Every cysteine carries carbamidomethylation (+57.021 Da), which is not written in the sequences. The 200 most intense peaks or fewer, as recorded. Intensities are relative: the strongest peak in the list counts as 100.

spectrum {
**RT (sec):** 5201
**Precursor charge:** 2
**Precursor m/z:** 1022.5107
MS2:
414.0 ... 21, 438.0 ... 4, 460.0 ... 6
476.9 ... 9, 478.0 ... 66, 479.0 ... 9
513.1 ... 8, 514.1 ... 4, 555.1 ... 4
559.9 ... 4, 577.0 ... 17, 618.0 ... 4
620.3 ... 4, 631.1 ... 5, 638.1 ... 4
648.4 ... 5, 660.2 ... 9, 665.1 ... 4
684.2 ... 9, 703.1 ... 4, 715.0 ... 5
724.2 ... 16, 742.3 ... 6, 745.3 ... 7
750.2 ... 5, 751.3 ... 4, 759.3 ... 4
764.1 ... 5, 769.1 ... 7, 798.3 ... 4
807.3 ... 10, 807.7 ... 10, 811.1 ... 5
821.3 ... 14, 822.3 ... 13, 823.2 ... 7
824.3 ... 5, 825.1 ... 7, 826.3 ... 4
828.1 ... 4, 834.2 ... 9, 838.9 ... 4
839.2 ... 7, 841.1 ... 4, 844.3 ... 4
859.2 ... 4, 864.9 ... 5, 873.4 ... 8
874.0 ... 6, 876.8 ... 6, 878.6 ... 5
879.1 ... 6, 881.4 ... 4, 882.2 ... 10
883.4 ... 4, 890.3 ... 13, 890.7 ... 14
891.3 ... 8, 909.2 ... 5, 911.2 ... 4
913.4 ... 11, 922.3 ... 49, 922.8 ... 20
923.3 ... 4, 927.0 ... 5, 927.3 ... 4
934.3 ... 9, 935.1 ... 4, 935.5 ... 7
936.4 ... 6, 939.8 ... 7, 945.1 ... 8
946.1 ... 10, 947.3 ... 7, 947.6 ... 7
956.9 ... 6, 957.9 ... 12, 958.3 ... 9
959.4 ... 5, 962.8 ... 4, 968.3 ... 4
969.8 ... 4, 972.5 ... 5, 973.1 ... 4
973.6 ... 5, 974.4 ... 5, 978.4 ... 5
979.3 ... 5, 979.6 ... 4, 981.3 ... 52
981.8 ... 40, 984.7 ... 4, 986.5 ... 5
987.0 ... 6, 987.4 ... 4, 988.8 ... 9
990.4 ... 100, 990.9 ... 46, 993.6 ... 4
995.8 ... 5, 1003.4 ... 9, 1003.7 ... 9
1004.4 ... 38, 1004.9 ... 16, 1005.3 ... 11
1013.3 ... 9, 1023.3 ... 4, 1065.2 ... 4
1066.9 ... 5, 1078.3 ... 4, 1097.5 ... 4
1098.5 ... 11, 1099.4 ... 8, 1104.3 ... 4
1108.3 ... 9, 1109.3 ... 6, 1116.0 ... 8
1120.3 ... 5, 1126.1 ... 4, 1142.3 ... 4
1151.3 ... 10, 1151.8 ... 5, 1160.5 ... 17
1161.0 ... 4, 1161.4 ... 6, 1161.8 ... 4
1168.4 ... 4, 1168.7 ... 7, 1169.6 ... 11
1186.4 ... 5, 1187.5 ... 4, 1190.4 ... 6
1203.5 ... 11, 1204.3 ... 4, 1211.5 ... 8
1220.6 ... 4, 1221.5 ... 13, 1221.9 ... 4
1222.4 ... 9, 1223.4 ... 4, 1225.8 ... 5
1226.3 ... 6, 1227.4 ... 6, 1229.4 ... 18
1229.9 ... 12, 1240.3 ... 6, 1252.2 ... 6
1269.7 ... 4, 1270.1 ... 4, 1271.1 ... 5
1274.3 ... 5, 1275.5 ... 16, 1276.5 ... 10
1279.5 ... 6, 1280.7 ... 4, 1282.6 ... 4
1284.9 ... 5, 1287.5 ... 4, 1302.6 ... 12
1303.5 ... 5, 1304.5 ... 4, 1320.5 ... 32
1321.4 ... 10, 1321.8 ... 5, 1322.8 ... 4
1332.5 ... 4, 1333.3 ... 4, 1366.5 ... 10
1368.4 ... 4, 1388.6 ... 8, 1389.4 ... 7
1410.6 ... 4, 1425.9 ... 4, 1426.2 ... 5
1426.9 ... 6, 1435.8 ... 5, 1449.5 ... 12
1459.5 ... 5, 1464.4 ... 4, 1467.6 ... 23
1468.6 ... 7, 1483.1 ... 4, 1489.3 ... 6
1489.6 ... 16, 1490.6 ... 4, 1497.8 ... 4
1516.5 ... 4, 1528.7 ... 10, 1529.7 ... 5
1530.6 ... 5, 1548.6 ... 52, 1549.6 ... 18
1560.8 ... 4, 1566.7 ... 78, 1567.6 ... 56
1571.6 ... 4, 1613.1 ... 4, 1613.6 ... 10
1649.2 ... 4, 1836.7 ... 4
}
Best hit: EAPWATIDHSLVFVPM[+15.9949]SK (confidence 50%); alternatively EAPWATLDHSLVFVPM[+15.9949]SK (confidence 50%)
Neutral mass: 2043.007 Da
What each peak is, taking the likeliest candidate:
| m/z | ion |
|---|---|
| 478.0 | y4 |
| 577.0 | y5 +V |
| 724.2 | y6 +F |
| 936.4 | y8 +LV |
| 1160.5 | y10 +HS |
| 1275.5 | y11 +D |
| 1388.6 | y12 +I |
| 1489.6 | y13 +T |
| 922.3 | y16^2 +PWA |
| 957.9 | y17^2 +A |
| 555.1 | b5 |
| 1108.3 | b10 |
| 1221.5 | b11 +L |
| 1320.5 | b12 +V |
| 1467.6 | b13 +F |
| 1566.7 | b14 +V |
| 638.1 | b6-H2O |
| 1003.4 | b9-H2O |
| 1203.5 | b11-H2O |
| 1302.6 | b12-H2O |
| 1449.5 | b13-H2O |
| 1548.6 | b14-H2O |
| 1013.3 | precursor-H2O^2 |
| 479.0 | y4 M+1 |
| 1109.3 | b10 M+1 |
| 1204.3 | b11-H2O M+1 |
| 1276.5 | y11 M+1 |
| 1303.5 | b12-H2O M+1 |
| 1321.4 | b12 M+1 |
| 1389.4 | y12 M+1 |
| 1468.6 | b13 M+1 |
| 1490.6 | y13 M+1 |
| 1549.6 | b14-H2O M+1 |
| 1567.6 | b14 M+1 |

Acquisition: Material from Rhizobium cf. leguminosarum was analysed. The study examines how Rhizobium leguminosarum metabolises sulfoquinovose by comparing whole-cell proteomes of cultures grown with and without sulfoquinovose. Five biological replicates per growth condition were analysed by label-free quantification. Experimental condition: material: whole cell lysate; treatment: sulfoquinovose. For digestion, trypsin was used. Spectra were recorded on LTQ Orbitrap Elite using CID fragmentation. Fragment tolerance: 0.5 m/z.